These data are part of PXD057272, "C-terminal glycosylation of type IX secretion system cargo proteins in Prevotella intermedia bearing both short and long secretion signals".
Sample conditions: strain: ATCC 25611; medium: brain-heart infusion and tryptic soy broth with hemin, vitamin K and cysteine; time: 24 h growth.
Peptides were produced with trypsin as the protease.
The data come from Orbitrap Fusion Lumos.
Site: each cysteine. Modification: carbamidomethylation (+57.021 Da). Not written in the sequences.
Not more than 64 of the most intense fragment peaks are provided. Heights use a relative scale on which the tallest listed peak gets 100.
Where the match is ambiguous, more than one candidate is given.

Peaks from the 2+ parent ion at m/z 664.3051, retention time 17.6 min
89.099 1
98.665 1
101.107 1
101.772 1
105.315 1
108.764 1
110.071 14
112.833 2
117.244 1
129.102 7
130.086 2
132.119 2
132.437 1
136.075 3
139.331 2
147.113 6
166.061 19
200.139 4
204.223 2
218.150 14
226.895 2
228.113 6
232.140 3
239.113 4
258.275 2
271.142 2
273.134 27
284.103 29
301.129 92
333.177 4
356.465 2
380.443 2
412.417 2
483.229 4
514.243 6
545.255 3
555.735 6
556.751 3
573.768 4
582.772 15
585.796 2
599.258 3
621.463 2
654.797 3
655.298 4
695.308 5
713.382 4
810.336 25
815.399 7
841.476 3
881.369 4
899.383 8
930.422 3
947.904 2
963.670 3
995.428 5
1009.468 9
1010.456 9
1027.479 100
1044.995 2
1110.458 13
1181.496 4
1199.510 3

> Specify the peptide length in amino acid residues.
The peptide is 11 residues long.

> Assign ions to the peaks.
101.107 = imm K; 110.071 = imm H; 129.102 = y1-H2O; 130.086 = y1-NH3; 136.075 = imm Y; 147.113 = y1; 200.139 = y2-H2O; 218.150 = y2; 273.134 = y5^2; 301.129 = b2; 333.177 = y3; 483.229 = int. PDRN; 514.243 = y9^2; 545.255 = y5; 555.735 = b9^2; 573.768 = y10-H2O^2; 582.772 = y10^2; 655.298 = parent-H2O^2; 695.308 = int. PDRNPD; 815.399 = y7; 930.422 = y8; 995.428 = b8; 1009.468 = y9-H2O; 1010.456 = y9-NH3; 1027.479 = y9; 1110.458 = b9; 1181.496 = b10

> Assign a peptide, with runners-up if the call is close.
{"YHPDRNPDDAK": "secure, 99%"}

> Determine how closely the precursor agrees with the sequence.
The computed m/z is 664.3049; the error is therefore +0.3 ppm.